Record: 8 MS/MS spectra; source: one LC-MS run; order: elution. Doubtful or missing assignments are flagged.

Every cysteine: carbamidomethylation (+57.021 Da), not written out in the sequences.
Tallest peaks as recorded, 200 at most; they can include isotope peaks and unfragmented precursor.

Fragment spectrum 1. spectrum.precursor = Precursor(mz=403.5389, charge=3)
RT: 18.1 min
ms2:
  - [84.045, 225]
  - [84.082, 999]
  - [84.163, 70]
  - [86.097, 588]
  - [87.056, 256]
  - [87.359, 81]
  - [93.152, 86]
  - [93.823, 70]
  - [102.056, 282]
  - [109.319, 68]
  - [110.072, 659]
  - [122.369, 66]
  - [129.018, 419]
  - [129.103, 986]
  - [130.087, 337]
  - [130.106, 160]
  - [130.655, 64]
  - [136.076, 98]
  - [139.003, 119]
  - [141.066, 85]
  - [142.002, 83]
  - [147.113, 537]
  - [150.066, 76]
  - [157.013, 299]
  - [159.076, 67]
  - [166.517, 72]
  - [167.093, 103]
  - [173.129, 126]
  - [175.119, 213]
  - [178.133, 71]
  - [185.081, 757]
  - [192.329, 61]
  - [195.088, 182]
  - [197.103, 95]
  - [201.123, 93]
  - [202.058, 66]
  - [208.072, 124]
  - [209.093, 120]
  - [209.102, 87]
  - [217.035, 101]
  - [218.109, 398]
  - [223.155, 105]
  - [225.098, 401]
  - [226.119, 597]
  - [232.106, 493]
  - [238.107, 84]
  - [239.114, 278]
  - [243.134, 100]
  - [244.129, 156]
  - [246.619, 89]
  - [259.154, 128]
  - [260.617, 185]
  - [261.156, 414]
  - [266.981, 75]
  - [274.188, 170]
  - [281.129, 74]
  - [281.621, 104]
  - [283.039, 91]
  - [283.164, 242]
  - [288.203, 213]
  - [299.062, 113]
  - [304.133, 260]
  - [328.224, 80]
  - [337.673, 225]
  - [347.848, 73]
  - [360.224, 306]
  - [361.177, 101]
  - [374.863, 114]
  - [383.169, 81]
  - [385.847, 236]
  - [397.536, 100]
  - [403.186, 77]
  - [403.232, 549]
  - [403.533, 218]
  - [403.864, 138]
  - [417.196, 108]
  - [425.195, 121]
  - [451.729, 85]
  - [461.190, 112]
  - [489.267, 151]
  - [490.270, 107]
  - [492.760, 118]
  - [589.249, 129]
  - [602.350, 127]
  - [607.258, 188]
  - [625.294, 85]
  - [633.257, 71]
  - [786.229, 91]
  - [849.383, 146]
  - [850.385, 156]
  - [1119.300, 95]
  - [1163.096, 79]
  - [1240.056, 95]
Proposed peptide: SHTHGSLEVNK, 99%
Annotated peaks:
y1+ 147.113
y2+ 261.156
y3+ 360.224
y4+ 489.267
y5+ 602.350
y9++ 492.760
b2+ 225.098
b4++ 232.106
b5++ 260.617
b6+ 607.258
b6++ 304.133
b8+ 849.383
b8++ 425.195
y1-H2O+ 129.103
y1-NH3+ 130.087
y2-NH3+ 244.129
b6-H2O+ 589.249
a2+ 197.103
p-H2O+++ 397.536
internal THGS 383.169
Imm-E-H2O 84.045
Imm-K-NH3 84.082
Imm-L/I 86.097
Imm-N 87.056
Imm-E 102.056
Imm-H 110.072
y1-H2O+ isotope 130.106
b8+ isotope 850.385

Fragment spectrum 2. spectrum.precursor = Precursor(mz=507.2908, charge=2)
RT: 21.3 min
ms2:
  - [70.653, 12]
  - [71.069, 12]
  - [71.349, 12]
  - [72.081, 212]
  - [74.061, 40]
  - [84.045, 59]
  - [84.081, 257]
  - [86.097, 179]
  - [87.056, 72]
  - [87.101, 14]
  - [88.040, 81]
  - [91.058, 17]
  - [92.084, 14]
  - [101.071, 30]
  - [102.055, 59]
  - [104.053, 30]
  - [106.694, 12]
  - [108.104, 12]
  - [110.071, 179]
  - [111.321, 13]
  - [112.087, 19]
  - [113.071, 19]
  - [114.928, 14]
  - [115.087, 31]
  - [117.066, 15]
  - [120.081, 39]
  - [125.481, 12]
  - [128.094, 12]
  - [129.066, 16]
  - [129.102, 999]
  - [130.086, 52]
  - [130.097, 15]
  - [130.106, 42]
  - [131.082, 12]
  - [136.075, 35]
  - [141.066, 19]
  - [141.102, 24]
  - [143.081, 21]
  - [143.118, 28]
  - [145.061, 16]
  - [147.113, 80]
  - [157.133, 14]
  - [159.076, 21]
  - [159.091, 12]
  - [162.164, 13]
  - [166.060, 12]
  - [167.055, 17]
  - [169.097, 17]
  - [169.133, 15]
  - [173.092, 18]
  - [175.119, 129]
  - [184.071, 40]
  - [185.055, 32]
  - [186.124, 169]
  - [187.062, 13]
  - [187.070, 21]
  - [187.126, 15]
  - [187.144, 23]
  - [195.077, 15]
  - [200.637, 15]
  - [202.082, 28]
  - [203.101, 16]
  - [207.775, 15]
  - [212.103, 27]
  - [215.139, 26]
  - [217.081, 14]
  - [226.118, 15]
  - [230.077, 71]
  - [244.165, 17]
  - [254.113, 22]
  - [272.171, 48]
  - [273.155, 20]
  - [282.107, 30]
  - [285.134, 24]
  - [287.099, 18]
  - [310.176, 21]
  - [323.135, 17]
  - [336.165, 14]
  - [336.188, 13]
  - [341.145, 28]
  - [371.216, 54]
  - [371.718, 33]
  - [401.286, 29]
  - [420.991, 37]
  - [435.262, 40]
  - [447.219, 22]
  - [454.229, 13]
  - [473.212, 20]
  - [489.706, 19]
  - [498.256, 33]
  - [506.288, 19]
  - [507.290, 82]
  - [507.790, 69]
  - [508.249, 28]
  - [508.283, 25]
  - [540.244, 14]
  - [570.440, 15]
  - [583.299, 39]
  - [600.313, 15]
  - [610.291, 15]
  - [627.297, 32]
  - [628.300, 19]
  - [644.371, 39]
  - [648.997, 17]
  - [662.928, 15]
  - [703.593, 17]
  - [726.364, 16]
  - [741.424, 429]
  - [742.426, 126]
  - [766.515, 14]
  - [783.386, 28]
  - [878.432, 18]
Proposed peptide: SGKPNELLR, 99%
Annotated peaks:
y1+ 175.119
y3+ 401.286
y5+ 644.371
y6+ 741.424
y6++ 371.216
y7++ 435.262
b2+ 145.061
b3+ 273.155
a2+ 117.066
p++ 507.290
Imm-E-H2O 84.045
Imm-K-NH3 84.081
Imm-L/I 86.097
Imm-N 87.056
Imm-E 102.055
Imm-R-NH3 112.087
Imm-L/I isotope 87.101
y6++ isotope 371.718
p++ isotope 507.790
y6+ isotope 742.426

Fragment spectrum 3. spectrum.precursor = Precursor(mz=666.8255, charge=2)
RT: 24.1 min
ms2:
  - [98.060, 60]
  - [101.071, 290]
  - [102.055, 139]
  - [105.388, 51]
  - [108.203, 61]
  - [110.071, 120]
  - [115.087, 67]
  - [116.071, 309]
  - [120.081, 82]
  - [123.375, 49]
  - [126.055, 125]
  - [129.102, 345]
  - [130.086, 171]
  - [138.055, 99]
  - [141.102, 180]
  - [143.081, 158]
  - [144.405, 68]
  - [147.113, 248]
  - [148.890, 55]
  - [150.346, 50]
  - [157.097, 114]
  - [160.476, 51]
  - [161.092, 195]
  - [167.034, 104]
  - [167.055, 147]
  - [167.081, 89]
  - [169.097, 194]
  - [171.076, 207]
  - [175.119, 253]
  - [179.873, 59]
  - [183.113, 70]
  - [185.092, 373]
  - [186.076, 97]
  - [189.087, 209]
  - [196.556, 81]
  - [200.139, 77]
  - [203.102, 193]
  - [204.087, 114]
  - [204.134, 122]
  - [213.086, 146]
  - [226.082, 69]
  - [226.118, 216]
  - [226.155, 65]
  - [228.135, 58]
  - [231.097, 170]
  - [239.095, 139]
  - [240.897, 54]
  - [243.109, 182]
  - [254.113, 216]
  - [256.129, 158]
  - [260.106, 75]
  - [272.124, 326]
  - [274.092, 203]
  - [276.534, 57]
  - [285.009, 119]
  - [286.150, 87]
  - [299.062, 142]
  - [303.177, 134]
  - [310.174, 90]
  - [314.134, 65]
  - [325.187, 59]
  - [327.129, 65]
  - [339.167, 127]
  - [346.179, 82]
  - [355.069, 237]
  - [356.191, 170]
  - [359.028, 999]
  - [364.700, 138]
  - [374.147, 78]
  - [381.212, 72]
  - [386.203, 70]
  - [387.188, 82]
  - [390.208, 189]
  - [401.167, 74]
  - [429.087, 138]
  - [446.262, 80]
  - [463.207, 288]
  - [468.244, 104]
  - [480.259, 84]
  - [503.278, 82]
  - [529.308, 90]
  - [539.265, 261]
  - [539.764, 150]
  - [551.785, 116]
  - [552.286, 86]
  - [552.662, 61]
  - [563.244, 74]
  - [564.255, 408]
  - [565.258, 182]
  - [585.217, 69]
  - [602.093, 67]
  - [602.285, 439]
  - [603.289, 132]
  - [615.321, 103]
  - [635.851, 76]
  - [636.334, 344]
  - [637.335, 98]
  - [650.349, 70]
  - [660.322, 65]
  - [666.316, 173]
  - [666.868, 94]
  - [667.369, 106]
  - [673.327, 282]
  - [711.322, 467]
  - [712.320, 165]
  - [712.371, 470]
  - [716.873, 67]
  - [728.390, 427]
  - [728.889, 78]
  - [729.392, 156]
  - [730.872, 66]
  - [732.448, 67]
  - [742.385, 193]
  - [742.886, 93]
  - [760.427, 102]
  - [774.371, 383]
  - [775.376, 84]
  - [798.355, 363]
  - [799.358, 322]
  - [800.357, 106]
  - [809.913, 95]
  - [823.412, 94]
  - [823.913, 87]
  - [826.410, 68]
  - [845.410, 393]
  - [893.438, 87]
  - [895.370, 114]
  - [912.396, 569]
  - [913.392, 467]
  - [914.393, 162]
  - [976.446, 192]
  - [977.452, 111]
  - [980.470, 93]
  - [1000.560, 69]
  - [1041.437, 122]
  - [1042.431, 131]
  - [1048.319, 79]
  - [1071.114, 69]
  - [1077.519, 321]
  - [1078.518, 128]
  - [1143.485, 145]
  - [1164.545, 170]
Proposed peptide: APSPSEQPASAYK, 90%
Annotated peaks:
y1+ 147.113
y2+ 310.174
y3+ 381.212
y4+ 468.244
y6+ 636.334
y8+ 893.438
y9+ 980.470
y10+ 1077.519
y10++ 539.265
y11+ 1164.545
b2+ 169.097
b3+ 256.129
y1-H2O+ 129.102
y1-NH3+ 130.086
a2+ 141.102
a3+ 228.135
Imm-Q 101.071
Imm-E 102.055
y10++ isotope 539.764
y6+ isotope 637.335
y10+ isotope 1078.518
Likely interfering peptide: STTENSFTCQR (2+, m/z 665.79): y1+ 175.119, b2+ 189.087, y2+ 303.177, y3+ 463.207, y4+ 564.255, y5+ 711.322, y6+ 798.355, y7+ 912.396, y8+ 1041.437

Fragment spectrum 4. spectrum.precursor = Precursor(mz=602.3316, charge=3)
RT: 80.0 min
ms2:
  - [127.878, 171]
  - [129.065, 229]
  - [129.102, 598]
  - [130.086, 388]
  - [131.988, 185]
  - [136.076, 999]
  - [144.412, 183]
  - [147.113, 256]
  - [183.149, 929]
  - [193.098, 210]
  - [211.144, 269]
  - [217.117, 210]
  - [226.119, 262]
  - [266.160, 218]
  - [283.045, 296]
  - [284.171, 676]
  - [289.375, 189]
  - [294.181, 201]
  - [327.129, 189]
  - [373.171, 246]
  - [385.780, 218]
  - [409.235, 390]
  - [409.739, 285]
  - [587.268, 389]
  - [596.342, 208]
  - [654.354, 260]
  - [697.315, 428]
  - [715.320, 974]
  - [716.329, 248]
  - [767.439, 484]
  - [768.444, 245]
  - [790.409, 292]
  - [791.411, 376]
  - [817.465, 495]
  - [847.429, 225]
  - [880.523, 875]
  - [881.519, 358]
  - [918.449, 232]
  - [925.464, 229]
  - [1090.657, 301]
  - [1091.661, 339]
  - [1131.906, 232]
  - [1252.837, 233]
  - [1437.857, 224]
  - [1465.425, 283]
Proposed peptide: DKEDVQPIILQELHK, 99%
Annotated peaks:
y1+ 147.113
y2+ 284.171
y5+ 654.354
y6+ 767.439
y7+ 880.523
y9+ 1090.657
b3+ 373.171
b5+ 587.268
b6+ 715.320
b8+ 925.464
y1-H2O+ 129.102
y1-NH3+ 130.086
y2-H2O+ 266.160
b2-H2O+ 226.119
b6-H2O+ 697.315
b6+ isotope 716.329
y6+ isotope 768.444
y7+ isotope 881.519
y9+ isotope 1091.661

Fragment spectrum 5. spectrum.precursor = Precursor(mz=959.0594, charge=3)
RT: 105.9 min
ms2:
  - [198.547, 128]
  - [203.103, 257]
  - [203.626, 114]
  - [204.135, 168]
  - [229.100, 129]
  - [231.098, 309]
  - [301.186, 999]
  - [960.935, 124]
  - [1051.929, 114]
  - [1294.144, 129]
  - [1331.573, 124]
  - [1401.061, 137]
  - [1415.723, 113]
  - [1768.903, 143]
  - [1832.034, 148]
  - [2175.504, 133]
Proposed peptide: TEEPMWGEEEDFSDHDYYNSIPGK, 60%
Annotated peaks:
y2+ 204.135
y3+ 301.186
b2+ 231.098
a2+ 203.103
internal PM 229.100

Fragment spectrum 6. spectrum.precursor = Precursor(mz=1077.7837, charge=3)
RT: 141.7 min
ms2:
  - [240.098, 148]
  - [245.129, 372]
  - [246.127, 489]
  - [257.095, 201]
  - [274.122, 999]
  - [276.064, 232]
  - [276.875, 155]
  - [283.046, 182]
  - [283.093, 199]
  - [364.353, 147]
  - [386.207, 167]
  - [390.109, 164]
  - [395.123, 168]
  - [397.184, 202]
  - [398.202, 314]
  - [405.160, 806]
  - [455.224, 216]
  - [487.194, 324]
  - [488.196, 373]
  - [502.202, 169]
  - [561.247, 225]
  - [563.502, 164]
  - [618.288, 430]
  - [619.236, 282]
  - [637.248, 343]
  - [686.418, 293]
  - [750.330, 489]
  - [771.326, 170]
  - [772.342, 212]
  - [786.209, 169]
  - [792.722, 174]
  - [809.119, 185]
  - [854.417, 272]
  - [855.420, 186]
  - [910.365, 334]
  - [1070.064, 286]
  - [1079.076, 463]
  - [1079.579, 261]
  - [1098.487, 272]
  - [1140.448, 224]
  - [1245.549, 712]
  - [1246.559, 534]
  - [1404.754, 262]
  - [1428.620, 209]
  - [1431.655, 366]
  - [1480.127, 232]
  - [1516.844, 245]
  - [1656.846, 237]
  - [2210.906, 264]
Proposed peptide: ICPFCTMICDNMEQSVFEDHVYGHEL, 90%
Annotated peaks:
y3+ 398.202
y4+ 455.224
y5+ 618.288
y7+ 854.417
y9+ 1098.487
y10+ 1245.549
y12+ 1431.655
b2+ 274.122
b7+ 910.365
a2+ 246.127
internal CDN 390.109
internal CPF 405.160
internal YGHE 487.194
internal PFCTM 637.248
internal PFCTMI 750.330
y7+ isotope 855.420
y10+ isotope 1246.559

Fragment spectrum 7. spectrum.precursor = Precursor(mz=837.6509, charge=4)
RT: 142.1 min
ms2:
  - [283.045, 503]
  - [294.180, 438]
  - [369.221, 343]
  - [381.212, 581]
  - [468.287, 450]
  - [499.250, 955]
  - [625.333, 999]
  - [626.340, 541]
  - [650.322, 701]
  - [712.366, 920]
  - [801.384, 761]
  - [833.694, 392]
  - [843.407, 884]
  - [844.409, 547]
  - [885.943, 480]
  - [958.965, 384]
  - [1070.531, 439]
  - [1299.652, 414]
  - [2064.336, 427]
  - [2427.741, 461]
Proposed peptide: TGKPDPGEVFRDPPFQFNTM[Oxidation]NLMSPFSFK, 90%
Annotated peaks:
y2+ 294.180
y3+ 381.212
y5+ 625.333
y6+ 712.366
y7+ 843.407
y9+ 1070.531
b5+ 499.250
b12++ 650.322
y5+ isotope 626.340
y7+ isotope 844.409

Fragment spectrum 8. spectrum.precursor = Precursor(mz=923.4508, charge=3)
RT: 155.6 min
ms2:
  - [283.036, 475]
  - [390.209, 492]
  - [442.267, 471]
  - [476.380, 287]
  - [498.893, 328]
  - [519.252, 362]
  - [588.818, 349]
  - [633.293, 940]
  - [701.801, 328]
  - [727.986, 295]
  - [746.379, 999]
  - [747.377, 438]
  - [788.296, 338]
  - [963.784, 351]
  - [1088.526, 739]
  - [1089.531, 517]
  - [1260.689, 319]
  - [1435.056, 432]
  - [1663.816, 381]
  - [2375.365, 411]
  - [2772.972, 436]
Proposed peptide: DAPITYEALMGLEYLDQVLNESQR, 90%
Annotated peaks:
y3+ 390.209
y4+ 519.252
y5+ 633.293
y6+ 746.379
y9+ 1088.526
y14+ 1663.816
y6+ isotope 747.377
y9+ isotope 1089.531

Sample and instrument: Organism(s): Sparus aurata. Digest: trypsin. Acquisition instrument: Q Exactive.